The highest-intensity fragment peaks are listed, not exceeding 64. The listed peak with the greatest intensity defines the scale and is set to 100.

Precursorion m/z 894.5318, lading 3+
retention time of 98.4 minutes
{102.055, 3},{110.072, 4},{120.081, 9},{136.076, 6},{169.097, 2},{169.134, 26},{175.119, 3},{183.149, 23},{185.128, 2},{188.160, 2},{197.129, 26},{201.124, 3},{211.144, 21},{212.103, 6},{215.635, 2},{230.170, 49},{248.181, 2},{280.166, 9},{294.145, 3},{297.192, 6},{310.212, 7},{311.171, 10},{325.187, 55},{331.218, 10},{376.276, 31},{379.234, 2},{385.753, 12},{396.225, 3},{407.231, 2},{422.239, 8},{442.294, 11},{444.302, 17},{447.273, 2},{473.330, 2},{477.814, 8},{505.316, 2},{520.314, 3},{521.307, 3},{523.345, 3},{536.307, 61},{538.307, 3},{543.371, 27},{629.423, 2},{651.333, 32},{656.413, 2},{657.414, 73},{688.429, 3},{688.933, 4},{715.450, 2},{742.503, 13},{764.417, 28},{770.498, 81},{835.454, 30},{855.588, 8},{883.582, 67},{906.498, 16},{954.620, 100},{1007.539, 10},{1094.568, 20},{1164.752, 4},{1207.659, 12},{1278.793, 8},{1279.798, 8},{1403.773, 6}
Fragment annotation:
y(1): 376.276
y(2): 536.307
y(3): 651.333
y(4): 764.417
y(5): 835.454
y(6): 906.498
y(7): 1007.539
y(8): 1094.568
y(9): 1207.659
y(11): 1403.773
b(1): 331.218
b(2): 444.302
b(3): 543.371
b(4): 657.414
b(5): 770.498
b(6): 883.582
b(7): 954.620
b(9): 1164.752
b(10): 1278.793
a(4): 629.423
a(5): 742.503
a(6): 855.588
AP internal: 169.097
PV-CO internal: 169.134
PL-CO internal: 183.149
LA internal: 185.128
PV internal: 197.129
LS internal: 201.124
PL internal: 211.144
NP internal: 212.103
PVL internal: 310.212
NPV internal: 311.171
PLN internal: 325.187
APLN internal: 396.225
PLNP internal: 422.239
PLNPV internal: 521.307
cleaved tag: 230.170
b(10) isotope: 1279.798
Peptide: (+229.16)-TLVNLLAPLNPVLSTAALDC(+57.02)K(+229.16) (confidence 0.99)
Theoretical neutral mass: 2680.5603 Da; Precursor mass error: +4.9 ppm; Explained intensity: 89%; Backbone bonds with an ion: 18 of 20; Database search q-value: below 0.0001; From protein: Large ribosomal subunit protein mL65 (Mrps30, Q9D0G0); Protein's organism: Mus musculus; Precursor neutral mass: 2680.574 Da; Order not shown by the fragments: P8-L9, P11-V12

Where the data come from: The sample is from Mus musculus. The sample: material: skeletal muscle. Proteolysis was carried out with trypsin. Source instrument: Q Exactive HF.